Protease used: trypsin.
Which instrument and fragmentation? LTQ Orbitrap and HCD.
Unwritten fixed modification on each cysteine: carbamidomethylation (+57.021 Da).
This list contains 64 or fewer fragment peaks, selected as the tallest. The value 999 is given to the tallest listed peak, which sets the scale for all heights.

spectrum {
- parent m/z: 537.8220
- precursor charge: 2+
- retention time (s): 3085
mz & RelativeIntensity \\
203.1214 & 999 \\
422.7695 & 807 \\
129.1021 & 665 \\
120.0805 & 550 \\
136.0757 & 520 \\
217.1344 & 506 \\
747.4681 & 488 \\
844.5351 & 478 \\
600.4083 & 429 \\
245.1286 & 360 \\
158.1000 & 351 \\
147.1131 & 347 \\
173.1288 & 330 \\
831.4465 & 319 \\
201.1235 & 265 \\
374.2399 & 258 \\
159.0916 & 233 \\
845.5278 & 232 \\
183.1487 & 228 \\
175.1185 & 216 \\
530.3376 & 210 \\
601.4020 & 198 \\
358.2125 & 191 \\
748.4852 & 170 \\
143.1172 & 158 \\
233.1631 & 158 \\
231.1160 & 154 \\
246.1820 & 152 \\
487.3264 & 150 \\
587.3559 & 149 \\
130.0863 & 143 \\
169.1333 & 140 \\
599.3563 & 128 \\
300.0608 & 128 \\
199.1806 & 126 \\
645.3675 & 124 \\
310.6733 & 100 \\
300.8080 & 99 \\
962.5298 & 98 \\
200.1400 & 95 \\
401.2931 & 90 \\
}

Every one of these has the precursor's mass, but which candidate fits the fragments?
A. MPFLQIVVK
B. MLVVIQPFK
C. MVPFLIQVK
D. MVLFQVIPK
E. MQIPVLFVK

C: MVPFLIQVK. Compare the matched b and y ions: 2 for A, 2 for B, 9 for C, 4 for D and 2 for E.

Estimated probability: 0.99
Ions assigned:
ion	m/z
y1	147.1131
y2	246.1820
y3	374.2399
y4	487.3264
y5	600.4083
y6	747.4681
y7	844.5351
y7²⁺	422.7695
b2	231.1160
y1-H2O	129.1021
y1-NH3	130.0863
a2	203.1214
int PF-CO	217.1344
int PF	245.1286
int PFL	358.2125
int PFLIQ	599.3563
imm F	120.0805